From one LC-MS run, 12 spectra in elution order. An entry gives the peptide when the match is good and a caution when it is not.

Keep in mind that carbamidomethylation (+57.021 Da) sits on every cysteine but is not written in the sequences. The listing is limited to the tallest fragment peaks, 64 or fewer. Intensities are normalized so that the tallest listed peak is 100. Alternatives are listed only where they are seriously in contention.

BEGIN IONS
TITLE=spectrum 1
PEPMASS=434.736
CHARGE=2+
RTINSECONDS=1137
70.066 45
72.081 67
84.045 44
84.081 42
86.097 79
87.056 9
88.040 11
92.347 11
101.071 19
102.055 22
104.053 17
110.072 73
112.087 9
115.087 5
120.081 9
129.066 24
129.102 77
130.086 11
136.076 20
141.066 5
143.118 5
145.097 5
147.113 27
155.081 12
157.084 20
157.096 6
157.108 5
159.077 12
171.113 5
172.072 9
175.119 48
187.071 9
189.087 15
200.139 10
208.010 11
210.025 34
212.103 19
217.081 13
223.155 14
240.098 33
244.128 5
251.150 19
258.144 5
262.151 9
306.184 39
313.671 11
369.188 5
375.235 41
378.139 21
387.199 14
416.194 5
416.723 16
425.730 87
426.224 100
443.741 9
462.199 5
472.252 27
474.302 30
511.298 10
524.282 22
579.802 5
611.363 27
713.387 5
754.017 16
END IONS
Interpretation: QEHVSLR
How sure: 90%
Formula: C36H61N13O12 | Intensity explained: 52% | Backbone bonds with an ion: 4 of 6 | Protein: Collagen alpha-1(VI) chain (COL6A1, P12109) | Organism: Homo sapiens | Neutral mass: 867.457 Da
Assigned peaks:
72.08	imm V
84.05	imm E-H2O
86.10	imm L/I
101.07	a(1)
102.06	imm E
110.07	imm H
112.09	imm R-NH3
157.11	y(1)-H2O
175.12	y(1)
240.10	b(2)-H2O
306.18	y(5)++
375.24	y(3)
378.14	b(3)-NH3
425.73	parent-H2O++
426.22	parent-NH3++
474.30	y(4)
611.36	y(5)

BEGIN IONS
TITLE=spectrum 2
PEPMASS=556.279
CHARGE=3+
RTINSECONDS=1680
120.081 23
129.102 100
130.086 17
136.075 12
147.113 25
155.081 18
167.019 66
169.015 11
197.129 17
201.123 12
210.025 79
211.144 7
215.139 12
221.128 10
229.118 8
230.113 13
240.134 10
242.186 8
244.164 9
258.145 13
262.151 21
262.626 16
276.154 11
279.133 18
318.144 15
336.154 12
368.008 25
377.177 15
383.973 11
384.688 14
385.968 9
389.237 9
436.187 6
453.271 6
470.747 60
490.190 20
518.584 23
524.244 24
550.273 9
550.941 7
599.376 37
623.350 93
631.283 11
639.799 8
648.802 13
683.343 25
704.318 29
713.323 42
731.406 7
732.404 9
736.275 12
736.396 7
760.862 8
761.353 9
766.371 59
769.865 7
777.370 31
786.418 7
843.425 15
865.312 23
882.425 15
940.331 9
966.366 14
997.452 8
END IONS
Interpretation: KEYEQSESSLPELK
How sure: 45%
Neutral mass: 1665.815 Da
Assigned peaks:
129.10	y(1)-H2O
130.09	y(1)-NH3
136.08	imm Y
147.11	y(1)
240.13	b(2)-H2O
242.19	y(2)-H2O
258.15	b(2)
389.24	y(3)
550.27	parent-H2O+++
599.38	y(5)
631.28	b(11)-NH3++
639.80	b(11)++
704.32	b(12)++
760.86	b(13)++
761.35	y(13)-NH3++
769.87	y(13)++

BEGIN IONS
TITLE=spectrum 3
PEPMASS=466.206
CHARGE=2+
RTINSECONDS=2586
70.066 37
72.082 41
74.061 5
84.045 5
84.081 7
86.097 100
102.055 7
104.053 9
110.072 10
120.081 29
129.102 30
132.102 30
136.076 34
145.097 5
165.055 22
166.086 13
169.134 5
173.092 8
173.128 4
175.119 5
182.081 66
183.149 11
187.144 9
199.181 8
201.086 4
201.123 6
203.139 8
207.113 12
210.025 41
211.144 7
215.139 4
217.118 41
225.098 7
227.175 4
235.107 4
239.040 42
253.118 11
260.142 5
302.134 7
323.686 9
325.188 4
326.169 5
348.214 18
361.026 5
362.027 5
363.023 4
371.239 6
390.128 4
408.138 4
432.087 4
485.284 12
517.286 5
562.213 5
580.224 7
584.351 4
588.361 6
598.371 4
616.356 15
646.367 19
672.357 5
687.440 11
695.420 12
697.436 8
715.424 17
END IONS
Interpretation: TAEYDVAY
How sure: 70%
Neutral mass: 930.397 Da
Assigned peaks:
72.08	imm V
74.06	a(1)
84.05	imm E-H2O
102.06	imm E
136.08	imm Y
145.10	a(2)
173.09	b(2)
182.08	y(1)
235.11	y(2)-H2O
253.12	y(2)
302.13	b(3)
390.13	internal EYD-H2O
408.14	internal EYD
562.21	b(5)-H2O
580.22	b(5)

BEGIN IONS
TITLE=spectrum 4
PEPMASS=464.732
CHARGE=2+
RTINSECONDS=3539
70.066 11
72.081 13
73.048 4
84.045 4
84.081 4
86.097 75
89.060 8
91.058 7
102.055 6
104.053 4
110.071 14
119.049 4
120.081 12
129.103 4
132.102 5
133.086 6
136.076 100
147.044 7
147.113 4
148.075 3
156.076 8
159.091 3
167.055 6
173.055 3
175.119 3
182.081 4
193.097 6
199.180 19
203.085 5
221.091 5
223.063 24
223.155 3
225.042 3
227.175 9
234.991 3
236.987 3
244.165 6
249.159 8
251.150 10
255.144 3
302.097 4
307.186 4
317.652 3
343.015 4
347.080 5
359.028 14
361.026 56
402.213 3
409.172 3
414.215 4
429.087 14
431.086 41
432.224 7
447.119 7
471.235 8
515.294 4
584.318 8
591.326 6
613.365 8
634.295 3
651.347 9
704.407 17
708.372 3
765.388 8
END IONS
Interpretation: YGYIHLY
How sure: 40%
Runners-up: YGYLHLY 5%
Leucine and isoleucine cannot be told apart here.
Neutral mass: 927.449 Da
Assigned peaks, assuming the first:
86.10	imm L/I
110.07	imm H
136.08	imm Y
182.08	y(1)
193.10	a(2)
203.09	b(2)-H2O
221.09	b(2)
317.65	b(5)++
414.22	y(3)-H2O
432.22	y(3)
471.24	internal GYIH
634.30	b(5)
708.37	y(5)
765.39	y(6)

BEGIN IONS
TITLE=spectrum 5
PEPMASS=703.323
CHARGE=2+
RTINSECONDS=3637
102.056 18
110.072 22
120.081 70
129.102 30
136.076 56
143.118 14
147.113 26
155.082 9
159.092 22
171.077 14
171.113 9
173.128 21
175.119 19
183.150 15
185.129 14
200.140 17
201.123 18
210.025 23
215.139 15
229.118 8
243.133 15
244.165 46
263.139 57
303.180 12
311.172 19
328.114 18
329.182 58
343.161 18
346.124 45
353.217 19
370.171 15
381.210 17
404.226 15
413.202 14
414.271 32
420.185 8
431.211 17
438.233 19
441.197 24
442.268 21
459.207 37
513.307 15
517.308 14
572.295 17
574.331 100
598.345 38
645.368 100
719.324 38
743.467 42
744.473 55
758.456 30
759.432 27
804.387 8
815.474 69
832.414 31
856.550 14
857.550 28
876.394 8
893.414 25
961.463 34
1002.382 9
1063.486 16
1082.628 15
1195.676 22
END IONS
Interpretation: LTNIEEENCQR
How sure: 55%
Neutral mass: 1404.631 Da
Assigned peaks:
102.06	imm E
175.12	y(1)
215.14	b(2)
303.18	y(2)
311.17	b(3)-H2O
329.18	b(3)
414.27	a(4)
442.27	b(4)

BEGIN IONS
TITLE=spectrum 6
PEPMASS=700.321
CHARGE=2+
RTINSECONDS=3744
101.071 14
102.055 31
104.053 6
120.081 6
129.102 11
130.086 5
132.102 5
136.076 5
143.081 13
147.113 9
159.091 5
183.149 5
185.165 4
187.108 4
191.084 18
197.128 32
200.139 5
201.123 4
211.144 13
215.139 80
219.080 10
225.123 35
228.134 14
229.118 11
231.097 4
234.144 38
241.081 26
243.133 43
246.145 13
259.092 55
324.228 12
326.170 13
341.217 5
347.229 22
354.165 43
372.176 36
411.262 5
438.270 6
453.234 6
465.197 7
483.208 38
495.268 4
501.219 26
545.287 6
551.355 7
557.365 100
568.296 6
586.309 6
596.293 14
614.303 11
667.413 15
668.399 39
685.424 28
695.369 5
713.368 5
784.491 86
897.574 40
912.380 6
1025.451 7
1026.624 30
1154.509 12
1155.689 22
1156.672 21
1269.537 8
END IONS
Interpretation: SMQNWHQLENL
How sure: 65%
Neutral mass: 1398.627 Da
Assigned peaks:
101.07	imm Q
102.06	imm E
104.05	imm M
132.10	y(1)
159.09	imm W
191.08	a(2)
219.08	b(2)
228.13	y(2)-H2O
229.12	y(2)-NH3
246.15	y(2)
912.38	b(7)
1154.51	b(9)

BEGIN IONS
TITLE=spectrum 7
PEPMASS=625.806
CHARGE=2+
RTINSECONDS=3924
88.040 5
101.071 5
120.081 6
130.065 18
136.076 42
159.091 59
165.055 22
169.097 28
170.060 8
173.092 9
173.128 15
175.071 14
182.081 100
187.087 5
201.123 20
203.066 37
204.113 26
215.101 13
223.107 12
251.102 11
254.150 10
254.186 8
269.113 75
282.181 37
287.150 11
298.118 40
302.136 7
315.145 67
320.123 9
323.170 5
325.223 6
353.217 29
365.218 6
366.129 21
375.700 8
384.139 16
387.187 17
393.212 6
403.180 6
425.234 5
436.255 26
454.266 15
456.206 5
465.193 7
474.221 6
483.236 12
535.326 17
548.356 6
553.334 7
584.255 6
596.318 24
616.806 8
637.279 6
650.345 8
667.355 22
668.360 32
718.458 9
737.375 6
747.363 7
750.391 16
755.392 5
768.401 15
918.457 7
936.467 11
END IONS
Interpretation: WQPAIATVDSY
How sure: 99%
Formula: C58H83N13O18 | Intensity explained: 74% | Backbone bonds with an ion: 8 of 10 | Protein: Tenascin (TNC, P24821) | Organism: Homo sapiens | Neutral mass: 1249.597 Da
Assigned peaks:
88.04	imm D
101.07	imm Q
136.08	imm Y
159.09	imm W
169.10	internal PA
173.09	internal AT
173.13	internal TV-CO
175.07	internal DS-CO
182.08	y(1)
201.12	internal TV
203.07	internal DS
215.10	internal VD
251.10	y(2)-H2O
269.11	y(2)
282.18	internal PAI
287.15	a(2)
298.12	b(2)-NH3
302.14	internal VDS
315.15	b(2)
353.22	internal PAIA
366.13	y(3)-H2O
384.14	y(3)
387.19	internal ATVD
403.18	internal TVDS
454.27	internal PAIAT
465.19	y(4)-H2O
483.24	b(4)
553.33	internal PAIATV
584.26	y(5)
596.32	b(5)
637.28	y(6)-H2O
667.36	b(6)
750.39	b(7)-H2O
768.40	b(7)
918.46	y(9)-H2O
936.47	y(9)

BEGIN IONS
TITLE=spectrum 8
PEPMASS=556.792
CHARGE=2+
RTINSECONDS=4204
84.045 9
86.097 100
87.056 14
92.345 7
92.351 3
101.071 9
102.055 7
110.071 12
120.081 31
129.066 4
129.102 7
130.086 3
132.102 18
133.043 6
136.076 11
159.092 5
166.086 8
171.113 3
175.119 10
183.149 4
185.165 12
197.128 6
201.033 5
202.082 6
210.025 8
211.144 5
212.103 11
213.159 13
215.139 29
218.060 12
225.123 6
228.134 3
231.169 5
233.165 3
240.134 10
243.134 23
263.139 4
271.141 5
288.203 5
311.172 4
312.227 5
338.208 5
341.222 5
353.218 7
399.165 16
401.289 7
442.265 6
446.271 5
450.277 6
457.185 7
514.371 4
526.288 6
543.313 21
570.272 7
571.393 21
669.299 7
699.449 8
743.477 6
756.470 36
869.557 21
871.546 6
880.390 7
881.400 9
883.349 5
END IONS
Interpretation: GCPAALPLSNL
How sure: 60%
Neutral mass: 1111.569 Da
Assigned peaks:
86.10	imm L/I
87.06	imm N
132.10	y(1)
133.04	imm C(cam)
218.06	b(2)
228.13	y(2)-H2O
240.13	internal PAA
353.22	internal PAAL
457.19	b(5)
526.29	y(5)-NH3
543.31	y(5)
570.27	b(6)

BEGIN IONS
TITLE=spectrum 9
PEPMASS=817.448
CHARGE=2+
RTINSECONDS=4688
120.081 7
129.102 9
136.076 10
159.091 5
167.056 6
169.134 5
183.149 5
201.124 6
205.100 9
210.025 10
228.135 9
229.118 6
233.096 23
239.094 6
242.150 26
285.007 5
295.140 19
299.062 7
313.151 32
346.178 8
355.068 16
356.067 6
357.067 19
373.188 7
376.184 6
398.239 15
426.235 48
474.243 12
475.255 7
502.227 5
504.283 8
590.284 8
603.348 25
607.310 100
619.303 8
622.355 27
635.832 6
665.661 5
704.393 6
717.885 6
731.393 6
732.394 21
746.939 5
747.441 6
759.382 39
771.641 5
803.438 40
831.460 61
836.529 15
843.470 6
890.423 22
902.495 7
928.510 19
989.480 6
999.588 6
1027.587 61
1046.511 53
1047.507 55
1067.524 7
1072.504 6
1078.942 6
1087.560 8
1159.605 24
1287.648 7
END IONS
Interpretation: VEKFDLVPVPTNLY
How sure: 99%
Formula: C78H120N16O22 | Intensity explained: 49% | Backbone bonds with an ion: 7 of 13 | Protein: Gelsolin (GSN, P06396) | Organism: Homo sapiens | Neutral mass: 1632.881 Da
Assigned peaks:
120.08	imm F
136.08	imm Y
201.12	a(2)
229.12	b(2)
295.14	internal PTN-H2O
313.15	internal PTN
376.18	internal FDL
426.24	internal PTNL
475.26	internal FDLV
504.28	b(4)
590.28	y(5)-NH3
607.31	y(5)
619.30	b(5)
622.36	internal PVPTNL
704.39	a(6)
732.39	b(6)
803.44	y(7)
831.46	b(7)
902.50	y(8)
928.51	b(8)
999.59	a(9)
1027.59	b(9)

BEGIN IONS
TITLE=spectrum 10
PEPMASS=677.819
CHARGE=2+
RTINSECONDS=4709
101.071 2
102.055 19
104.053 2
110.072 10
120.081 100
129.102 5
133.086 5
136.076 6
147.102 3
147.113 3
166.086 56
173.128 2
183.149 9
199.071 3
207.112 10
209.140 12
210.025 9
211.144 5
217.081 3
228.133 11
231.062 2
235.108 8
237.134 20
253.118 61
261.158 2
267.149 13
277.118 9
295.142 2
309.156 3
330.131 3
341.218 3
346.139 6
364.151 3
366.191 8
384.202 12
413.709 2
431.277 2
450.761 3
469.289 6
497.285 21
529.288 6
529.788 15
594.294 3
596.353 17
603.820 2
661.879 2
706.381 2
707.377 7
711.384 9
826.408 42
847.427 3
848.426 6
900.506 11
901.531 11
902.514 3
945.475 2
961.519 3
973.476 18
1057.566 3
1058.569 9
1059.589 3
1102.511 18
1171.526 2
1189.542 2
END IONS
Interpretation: HVFIVDDFESF
How sure: 99%
Formula: C65H87N13O19 | Intensity explained: 71% | Backbone bonds with an ion: 9 of 10 | Protein: Collagen alpha-1(XII) chain (COL12A1, Q99715) | Organism: Homo sapiens | Neutral mass: 1353.623 Da
Assigned peaks:
102.06	imm E
110.07	imm H
120.08	imm F
166.09	y(1)
199.07	internal ES-H2O
209.14	a(2)
217.08	internal ES
231.06	internal DD
235.11	y(2)-H2O
237.13	b(2)
253.12	y(2)
261.16	internal FI
277.12	internal FE
330.13	internal VDD
364.15	y(3)-H2O
366.19	b(3)-H2O
384.20	b(3)
413.71	b(7)++
469.29	a(4)
497.29	b(4)
596.35	b(5)
711.38	b(6)
826.41	b(7)
945.48	a(8)
973.48	b(8)
1102.51	b(9)
1171.53	b(10)-H2O
1189.54	b(10)

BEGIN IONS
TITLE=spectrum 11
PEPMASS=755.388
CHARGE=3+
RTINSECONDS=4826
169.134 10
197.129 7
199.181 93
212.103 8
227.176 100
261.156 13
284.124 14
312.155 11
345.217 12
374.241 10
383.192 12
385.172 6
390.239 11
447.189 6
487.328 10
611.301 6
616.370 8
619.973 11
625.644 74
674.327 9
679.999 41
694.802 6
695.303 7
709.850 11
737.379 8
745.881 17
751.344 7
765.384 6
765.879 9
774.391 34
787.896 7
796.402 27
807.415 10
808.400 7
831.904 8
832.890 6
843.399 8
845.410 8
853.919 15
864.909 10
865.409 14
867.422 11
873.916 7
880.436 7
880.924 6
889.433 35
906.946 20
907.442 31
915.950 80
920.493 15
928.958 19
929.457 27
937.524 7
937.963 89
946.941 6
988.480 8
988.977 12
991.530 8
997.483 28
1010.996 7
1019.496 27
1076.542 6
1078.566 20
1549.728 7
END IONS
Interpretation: LLYPADTPVGNDQLLEILNK with a calcium ion in place of two protons (+37.947 Da); the site is not settled
How sure: 90%
Protein: Periostin (POSTN, Q15063) | Organism: Homo sapiens | Neutral mass: 2263.142 Da
Assigned peaks:
169.13	internal PV-CO
197.13	internal PV
199.18	a(2)
227.18	b(2)
261.16	y(2)
284.12	internal PAD
374.24	y(3)
385.17	internal PADT
390.24	b(3)
447.19	internal YPAD
487.33	y(4)
616.37	y(5)
625.64	y(17)+++
680.00	y(18)+++
745.88	y(13)++
787.90	y(14)-NH3++
796.40	y(14)++
845.41	y(15)-NH3++
853.92	y(15)++
880.44	y(16)-H2O++
880.92	y(16)-NH3++
889.43	y(16)++
928.96	y(17)-H2O++
929.46	y(17)-NH3++
937.96	y(17)++
1019.50	y(18)++

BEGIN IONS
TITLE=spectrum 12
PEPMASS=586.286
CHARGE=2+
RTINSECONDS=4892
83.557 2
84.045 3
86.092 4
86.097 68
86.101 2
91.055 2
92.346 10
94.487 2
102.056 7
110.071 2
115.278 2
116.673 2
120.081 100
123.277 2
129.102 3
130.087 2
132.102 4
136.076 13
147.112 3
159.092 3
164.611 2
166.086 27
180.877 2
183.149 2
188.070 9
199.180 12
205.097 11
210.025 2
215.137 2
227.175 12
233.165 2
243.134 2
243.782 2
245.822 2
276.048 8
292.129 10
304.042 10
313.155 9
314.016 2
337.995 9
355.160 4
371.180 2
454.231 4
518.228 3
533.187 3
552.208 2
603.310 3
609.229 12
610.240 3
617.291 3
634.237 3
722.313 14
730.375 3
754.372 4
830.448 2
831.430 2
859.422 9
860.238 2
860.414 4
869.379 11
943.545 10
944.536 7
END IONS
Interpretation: VPEGAYLEFF
How sure: 65%
Neutral mass: 1170.557 Da
Assigned peaks:
84.05	imm E-H2O
86.10	imm L/I
102.06	imm E
120.08	imm F
136.08	imm Y
166.09	y(1)
243.13	internal LE
292.13	internal GAY
313.16	y(2)
355.16	internal PEGA
454.23	b(5)
518.23	internal PEGAY
617.29	b(6)
730.38	b(7)
831.43	a(8)
859.42	b(8)

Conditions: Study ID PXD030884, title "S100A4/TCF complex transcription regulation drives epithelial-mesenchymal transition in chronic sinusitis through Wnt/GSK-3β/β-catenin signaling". The sample was prepared from Homo sapiens. Recorded for this sample: material: nasal mucosa tissue; clinical group: chronic rhinosinusitis. Digestion protease: trypsin. Run on Q Exactive HF, fragmented with HCD.